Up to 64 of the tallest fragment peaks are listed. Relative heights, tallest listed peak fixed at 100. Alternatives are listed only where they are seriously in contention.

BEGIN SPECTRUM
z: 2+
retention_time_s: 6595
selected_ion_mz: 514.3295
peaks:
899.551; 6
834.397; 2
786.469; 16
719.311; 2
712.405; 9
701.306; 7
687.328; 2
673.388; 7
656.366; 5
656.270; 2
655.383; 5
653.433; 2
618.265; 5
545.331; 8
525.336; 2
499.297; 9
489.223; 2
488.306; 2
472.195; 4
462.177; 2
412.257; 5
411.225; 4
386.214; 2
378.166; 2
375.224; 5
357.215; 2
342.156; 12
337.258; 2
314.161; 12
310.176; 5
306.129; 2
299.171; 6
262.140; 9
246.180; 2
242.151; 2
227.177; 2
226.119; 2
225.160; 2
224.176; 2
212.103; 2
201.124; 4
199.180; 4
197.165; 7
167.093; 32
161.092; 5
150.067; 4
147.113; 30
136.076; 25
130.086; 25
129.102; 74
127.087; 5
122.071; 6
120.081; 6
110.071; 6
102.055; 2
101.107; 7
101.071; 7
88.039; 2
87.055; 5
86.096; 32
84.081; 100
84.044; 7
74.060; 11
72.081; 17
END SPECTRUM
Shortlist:
  KLIQGLLDK 0.99
PTMs: none; Molecular formula: C47H86N12O13; Monoisotopic mass: 1026.6437 Da; Precursor error: +0.7 ppm; Matched intensity: 60%; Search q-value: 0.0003; Source protein: NADH-quinone oxidoreductase subunit D (nuoD, O25853); Protein positions: 200-208; Stretches of unproven order: none
Explained peaks: 147.113 y1, 262.140 y2, 375.224 y3, 488.306 y4, 545.331 y5, 673.388 y6, 786.469 y7, 899.551 y8, 653.433 b6, 129.102 y1-H2O, 130.086 y1-NH3, 357.215 y3-H2O, 655.383 y6-H2O, 656.366 y6-NH3, 224.176 b2-H2O, 225.160 b2-NH3, 337.258 b3-H2O, 101.107 a1, 299.171 int. IQG, 412.257 int. LIQG, 84.044 imm. Q-NH3, 84.081 imm. K-NH3, 86.096 imm. L/I, 88.039 imm. D, 101.071 imm. Q

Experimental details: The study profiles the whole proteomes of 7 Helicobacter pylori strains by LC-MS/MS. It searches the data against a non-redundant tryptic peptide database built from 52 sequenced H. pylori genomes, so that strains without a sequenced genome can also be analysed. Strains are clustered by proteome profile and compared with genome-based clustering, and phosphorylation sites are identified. Recorded for this sample: organism: Helicobacter pylori. The protease here was trypsin.